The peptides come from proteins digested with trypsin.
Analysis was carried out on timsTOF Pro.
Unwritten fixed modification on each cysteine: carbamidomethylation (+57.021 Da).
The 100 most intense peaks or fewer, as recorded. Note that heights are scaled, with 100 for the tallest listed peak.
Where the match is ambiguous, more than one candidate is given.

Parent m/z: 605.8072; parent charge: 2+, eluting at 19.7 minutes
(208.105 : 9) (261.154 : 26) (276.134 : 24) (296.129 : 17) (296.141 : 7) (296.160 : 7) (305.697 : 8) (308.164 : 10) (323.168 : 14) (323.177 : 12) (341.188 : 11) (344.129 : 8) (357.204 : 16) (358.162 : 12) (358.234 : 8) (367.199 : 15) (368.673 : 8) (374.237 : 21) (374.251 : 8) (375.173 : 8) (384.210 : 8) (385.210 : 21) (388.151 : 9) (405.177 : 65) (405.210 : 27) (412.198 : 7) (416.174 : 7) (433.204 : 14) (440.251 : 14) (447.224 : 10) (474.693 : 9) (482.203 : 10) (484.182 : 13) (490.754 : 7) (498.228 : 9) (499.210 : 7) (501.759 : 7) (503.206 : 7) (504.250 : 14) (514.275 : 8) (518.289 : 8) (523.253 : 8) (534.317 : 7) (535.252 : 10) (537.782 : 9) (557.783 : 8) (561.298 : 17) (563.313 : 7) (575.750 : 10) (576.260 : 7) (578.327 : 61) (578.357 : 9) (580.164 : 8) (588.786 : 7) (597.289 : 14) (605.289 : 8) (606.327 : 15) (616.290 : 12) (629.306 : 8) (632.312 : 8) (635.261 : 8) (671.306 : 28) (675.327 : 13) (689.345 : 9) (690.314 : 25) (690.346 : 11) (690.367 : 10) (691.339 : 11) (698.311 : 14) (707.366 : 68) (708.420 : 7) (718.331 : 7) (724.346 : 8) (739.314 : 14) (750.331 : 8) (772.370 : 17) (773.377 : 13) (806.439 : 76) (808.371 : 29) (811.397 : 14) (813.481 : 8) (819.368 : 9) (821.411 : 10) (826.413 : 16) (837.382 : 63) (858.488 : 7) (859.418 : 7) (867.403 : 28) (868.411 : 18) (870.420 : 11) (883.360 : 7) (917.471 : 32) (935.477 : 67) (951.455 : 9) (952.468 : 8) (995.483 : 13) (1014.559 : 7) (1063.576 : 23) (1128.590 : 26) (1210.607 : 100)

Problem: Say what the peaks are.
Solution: 261.154 y2 +NK | 374.237 y3 +I | 578.327 y5 +GF | 707.366 y6 +E | 806.439 y7 +V | 935.477 y8 +E | 1063.576 y9 +K | 276.134 b2 +M[+15.9949]K | 405.177 b3 +E | 504.250 b4 +V | 690.314 b6 +EG | 837.382 b7 +F | 357.204 y3-17 | 561.298 y5-17 | 689.345 y6-18 | 690.346 y6-17 | 917.471 y8-18 | 388.151 b3-17 | 440.251 b4-64 | 773.377 b7-64 | 819.368 b7-18 | 597.289 prec-17^2+ | 1210.607 prec | 433.204 VEGF internal | 447.224 EGFI internal

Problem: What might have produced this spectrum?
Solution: M[+15.9949]KEVEGFINK (99%)

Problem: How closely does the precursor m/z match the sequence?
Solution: The error is -5.4 ppm, given a calculated m/z of 605.8105.

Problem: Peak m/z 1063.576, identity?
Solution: For m/z 1063.576, the assignment is y9: the last 9 residues (KEVEGFINK), charge 1+.

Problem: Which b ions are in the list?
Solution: b2, b3, b4, b6 and b7.

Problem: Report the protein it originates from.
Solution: Serpin domain-containing protein (A0A8C9YKK6, Sander lucioperca), residues 272 to 281.